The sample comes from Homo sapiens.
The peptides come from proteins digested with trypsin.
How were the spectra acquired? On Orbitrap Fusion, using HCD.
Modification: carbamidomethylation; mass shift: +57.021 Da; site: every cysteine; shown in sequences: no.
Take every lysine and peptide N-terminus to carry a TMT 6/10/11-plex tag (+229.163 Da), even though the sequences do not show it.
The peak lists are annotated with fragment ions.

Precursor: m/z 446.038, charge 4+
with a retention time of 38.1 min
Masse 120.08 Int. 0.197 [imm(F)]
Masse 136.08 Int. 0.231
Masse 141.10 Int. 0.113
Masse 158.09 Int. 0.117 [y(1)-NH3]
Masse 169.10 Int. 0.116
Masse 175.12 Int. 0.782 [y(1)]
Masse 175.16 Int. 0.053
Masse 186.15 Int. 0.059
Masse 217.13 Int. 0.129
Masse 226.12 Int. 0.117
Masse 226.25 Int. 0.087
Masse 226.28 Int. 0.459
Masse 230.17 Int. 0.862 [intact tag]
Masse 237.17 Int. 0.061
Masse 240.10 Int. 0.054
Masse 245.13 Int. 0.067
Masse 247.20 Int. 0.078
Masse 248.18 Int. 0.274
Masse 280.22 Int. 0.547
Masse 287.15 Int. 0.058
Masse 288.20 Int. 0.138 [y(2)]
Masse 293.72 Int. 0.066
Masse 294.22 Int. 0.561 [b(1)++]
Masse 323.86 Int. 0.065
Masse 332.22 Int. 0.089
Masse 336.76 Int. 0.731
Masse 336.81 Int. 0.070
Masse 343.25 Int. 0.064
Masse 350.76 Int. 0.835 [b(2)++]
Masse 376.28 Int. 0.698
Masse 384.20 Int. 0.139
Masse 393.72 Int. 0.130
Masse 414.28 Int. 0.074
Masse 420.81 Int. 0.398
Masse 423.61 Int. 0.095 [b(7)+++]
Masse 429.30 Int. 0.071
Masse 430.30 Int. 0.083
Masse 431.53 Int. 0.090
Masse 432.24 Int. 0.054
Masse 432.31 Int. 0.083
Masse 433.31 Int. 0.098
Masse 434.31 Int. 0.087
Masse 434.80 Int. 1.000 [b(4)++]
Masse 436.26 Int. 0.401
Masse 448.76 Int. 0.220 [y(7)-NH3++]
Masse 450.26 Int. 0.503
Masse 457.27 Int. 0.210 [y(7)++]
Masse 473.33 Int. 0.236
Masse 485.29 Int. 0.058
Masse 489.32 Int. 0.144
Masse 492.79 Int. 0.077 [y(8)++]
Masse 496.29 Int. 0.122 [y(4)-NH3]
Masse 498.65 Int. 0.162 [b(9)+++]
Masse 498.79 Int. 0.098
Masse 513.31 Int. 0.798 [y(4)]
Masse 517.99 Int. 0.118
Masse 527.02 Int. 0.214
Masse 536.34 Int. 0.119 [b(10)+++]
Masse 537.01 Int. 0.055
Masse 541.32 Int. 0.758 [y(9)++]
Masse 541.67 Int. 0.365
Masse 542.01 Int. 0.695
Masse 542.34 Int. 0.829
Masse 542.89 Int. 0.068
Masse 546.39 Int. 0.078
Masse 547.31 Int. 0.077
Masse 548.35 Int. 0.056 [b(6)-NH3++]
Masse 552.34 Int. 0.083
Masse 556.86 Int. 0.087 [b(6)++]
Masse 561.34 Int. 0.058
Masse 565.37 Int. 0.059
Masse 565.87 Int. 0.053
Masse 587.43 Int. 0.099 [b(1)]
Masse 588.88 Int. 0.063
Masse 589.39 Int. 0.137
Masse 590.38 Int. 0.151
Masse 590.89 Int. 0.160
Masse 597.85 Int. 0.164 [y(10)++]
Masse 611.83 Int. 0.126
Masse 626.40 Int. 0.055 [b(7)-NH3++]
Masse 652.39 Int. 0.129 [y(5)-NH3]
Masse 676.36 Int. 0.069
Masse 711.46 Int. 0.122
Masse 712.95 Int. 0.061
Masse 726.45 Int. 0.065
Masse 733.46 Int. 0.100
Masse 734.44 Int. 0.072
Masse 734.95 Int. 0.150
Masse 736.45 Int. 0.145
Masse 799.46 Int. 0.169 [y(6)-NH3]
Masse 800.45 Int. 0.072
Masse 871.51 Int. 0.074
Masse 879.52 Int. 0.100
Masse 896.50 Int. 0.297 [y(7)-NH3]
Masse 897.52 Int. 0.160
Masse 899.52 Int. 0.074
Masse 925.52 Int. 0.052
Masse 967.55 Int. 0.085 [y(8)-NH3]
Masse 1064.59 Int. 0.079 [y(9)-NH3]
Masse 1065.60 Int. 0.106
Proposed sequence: KIPAPFRPQIR [0.99]
Chemical formula: C78[13C]8H143N21[15N]2O17
Monoisotopic mass: 1780.1241 Da
Matched intensity: 41%
Bond coverage: 8 of 10
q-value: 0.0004
Species: Homo sapiens
Precursor neutral mass: 1780.123 Da